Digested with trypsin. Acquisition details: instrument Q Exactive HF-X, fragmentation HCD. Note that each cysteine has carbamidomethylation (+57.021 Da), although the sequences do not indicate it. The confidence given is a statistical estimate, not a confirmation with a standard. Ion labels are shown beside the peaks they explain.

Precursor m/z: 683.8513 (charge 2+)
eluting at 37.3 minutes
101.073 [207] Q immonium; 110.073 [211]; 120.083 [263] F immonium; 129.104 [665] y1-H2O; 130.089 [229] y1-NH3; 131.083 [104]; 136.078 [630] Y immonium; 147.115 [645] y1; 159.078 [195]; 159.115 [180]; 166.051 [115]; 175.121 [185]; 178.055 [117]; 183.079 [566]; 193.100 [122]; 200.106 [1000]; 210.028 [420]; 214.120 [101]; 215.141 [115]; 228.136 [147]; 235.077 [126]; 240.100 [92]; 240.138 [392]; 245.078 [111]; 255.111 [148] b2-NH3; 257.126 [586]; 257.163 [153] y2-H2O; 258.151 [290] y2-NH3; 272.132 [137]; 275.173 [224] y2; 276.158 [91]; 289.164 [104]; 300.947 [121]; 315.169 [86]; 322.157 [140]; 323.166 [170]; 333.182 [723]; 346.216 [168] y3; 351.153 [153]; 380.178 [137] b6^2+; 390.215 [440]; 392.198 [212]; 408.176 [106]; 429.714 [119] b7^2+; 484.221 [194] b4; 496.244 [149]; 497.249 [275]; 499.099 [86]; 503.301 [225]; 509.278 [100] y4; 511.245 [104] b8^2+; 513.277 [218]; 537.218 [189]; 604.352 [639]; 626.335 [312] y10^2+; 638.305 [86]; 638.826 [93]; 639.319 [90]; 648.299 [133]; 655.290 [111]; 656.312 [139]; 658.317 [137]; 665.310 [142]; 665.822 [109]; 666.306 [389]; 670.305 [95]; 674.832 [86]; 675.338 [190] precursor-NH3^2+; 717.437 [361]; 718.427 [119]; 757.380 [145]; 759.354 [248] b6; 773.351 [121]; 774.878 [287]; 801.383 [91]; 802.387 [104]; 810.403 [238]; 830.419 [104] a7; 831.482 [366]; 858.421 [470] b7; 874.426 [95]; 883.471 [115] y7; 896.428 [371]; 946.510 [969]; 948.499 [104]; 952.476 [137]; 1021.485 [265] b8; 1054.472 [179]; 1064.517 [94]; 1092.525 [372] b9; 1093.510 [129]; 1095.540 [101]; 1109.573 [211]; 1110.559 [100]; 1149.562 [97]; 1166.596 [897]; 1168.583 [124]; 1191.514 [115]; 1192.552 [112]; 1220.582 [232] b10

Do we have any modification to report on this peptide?
No modifications to list.

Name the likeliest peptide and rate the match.
DRPDFQVYAQK (very high)
Probably mixed in: AQGYNNITITNR, 2+, precursor 682.86. Ions: 175.121 is y1, 200.106 is b2, 257.126 is b3, 289.164 is y2, 390.215 is y3, 503.301 is y4, 604.352 is y5, 717.437 is y6, 831.482 is y7